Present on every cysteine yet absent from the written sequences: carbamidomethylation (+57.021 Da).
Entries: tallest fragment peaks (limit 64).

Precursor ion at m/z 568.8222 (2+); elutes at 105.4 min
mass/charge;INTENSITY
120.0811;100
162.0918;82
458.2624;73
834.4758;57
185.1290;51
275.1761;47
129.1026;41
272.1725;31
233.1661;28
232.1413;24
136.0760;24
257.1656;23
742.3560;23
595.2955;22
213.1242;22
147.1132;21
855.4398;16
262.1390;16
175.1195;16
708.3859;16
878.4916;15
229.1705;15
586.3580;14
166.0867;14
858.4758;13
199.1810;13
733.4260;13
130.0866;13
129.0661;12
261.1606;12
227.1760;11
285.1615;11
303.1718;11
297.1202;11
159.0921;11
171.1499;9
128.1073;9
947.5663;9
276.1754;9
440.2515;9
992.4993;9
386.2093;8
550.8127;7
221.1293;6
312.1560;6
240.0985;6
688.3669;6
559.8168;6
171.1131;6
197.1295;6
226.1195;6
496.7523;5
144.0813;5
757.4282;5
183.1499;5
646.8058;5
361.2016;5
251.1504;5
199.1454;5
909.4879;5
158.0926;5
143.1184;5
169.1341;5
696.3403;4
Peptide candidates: {"(+42.01)-FLTFKPVDK": "85%"}
Formula: C56H85N11O14 | Calculated monoisotopic mass: 1135.6277 Da | Taxon: Bombyx mori | Residues the ladder does not order: P6-V7
Ions assigned:
- F immonium, 120.08
- y1-H2O, 129.10
- y1-NH3, 130.09
- y1, 147.11
- a1, 162.09
- int. PV-CO, 169.13
- int. PV, 197.13
- y2, 262.14
- a2, 275.18
- b2-H2O, 285.16
- b2, 303.17
- int. PVD, 312.16
- b3-H2O, 386.21
- y4-H2O, 440.25
- y4, 458.26
- precursor-H2O²⁺, 559.82
- y5, 586.36
- y6, 733.43
- y7, 834.48
- b7-NH3, 858.48
- y8, 947.57

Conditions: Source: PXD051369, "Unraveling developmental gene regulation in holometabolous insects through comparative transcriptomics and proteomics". Sample organism: Bombyx mori. The sample: material: whole animal; time: pupa, day 3 post-pupation; stage: pupa. Proteins were subjected to digestion with trypsin. Precursors were fragmented using HCD; instrument: Orbitrap Exploris 480.